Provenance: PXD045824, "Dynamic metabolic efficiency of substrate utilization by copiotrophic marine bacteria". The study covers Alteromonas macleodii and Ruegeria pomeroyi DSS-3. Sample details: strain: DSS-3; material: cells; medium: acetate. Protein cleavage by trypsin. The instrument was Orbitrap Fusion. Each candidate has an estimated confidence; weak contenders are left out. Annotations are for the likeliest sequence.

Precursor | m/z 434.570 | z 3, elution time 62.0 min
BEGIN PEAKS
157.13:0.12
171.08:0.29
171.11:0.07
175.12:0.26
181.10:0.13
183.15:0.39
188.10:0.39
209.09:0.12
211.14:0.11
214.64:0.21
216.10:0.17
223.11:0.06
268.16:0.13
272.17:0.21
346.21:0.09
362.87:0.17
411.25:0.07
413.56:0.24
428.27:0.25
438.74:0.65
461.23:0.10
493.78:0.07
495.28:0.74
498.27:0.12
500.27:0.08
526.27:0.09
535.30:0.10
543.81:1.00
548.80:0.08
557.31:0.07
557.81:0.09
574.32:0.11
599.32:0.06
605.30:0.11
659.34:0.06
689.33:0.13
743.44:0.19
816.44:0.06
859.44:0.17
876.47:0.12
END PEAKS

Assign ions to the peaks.
171.11 int(LG) | 175.12 y1 | 183.15 int(PL-CO) | 188.10 a2 | 211.14 int(PL) | 214.64 y3^2 | 216.10 b2 | 268.16 int(PLG) | 272.17 y2 | 362.87 y9^3 | 411.25 y3-NH3 | 428.27 y3 | 438.74 y7^2 | 495.28 y8^2 | 526.27 y4-NH3 | 535.30 y9-NH3^2 | 543.81 y9^2 | 659.34 int(PLGLYD) | 689.33 y5-NH3 | 859.44 y7-NH3 | 876.47 y7

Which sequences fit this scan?
NTPLGLYDRPR
Est. probability: 99%